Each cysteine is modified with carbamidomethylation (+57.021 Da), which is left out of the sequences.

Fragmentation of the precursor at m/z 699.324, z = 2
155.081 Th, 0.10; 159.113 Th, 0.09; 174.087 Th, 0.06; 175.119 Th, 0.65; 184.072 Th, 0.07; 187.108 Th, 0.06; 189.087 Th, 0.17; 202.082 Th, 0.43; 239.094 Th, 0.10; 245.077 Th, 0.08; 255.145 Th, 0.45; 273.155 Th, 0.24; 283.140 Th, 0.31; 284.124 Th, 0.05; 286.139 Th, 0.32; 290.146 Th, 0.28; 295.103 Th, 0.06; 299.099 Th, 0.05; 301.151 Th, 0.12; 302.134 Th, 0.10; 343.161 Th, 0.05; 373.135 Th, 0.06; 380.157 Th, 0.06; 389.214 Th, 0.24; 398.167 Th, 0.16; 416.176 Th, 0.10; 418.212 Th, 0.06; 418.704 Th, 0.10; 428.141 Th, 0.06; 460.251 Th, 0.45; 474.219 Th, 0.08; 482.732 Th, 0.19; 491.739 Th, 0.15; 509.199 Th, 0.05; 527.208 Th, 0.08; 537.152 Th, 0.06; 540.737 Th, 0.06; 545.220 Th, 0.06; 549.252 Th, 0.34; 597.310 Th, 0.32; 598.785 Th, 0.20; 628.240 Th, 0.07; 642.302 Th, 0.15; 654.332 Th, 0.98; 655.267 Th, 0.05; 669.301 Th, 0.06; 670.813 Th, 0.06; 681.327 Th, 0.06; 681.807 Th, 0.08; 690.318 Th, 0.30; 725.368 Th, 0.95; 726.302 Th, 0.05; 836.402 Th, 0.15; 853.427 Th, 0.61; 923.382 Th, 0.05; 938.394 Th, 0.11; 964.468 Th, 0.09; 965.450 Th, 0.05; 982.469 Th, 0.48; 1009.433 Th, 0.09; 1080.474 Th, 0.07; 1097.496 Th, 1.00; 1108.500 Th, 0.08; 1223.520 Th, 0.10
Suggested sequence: GGSVDEQAGHAVDR
Match confidence: 0.99
Also possible: none
Bonds covered: 13 of 13
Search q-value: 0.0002
Source protein: Transaldolase (A0A0F7SQE1)
Species: Phaffia rhodozyma
Observed mass: 1396.633 Da
Order not shown by the fragments: none
What each peak is:
159.11	int. SV-CO
174.09	a(3)+
175.12	y(1)+
184.07	b(3)-H2O+
187.11	int. SV
202.08	b(3)+
245.08	int. DE
273.16	a(4)+
283.14	b(4)-H2O+
284.12	int. SVD-H2O
286.14	int. AVD
290.15	y(2)+
301.15	b(4)+
302.13	int. SVD
373.14	int. DEQ
389.21	y(3)+
398.17	b(5)-H2O+
416.18	b(5)+
418.21	y(8)-H2O++
418.70	y(8)-NH3++
460.25	y(4)+
482.73	y(9)-H2O++
491.74	y(9)++
527.21	b(6)-H2O+
540.74	y(10)-NH3++
545.22	b(6)+
549.25	y(10)++
597.31	y(5)+
598.79	y(11)++
642.30	y(12)++
654.33	y(6)+
655.27	b(7)-H2O+
670.81	y(13)++
690.32	precursor-H2O++
725.37	y(7)+
726.30	b(8)-H2O+
836.40	y(8)-NH3+
853.43	y(8)+
938.39	b(10)+
964.47	y(9)-H2O+
965.45	y(9)-NH3+
982.47	y(9)+
1009.43	b(11)+
1080.47	y(10)-NH3+
1097.50	y(10)+
1108.50	b(12)+
1223.52	b(13)+

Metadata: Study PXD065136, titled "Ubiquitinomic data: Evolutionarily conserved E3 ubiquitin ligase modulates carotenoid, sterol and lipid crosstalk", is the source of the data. The sample was sourced from Phaffia rhodozyma. Protease: trypsin. Precursors were fragmented using HCD; instrument: Q Exactive HF-X.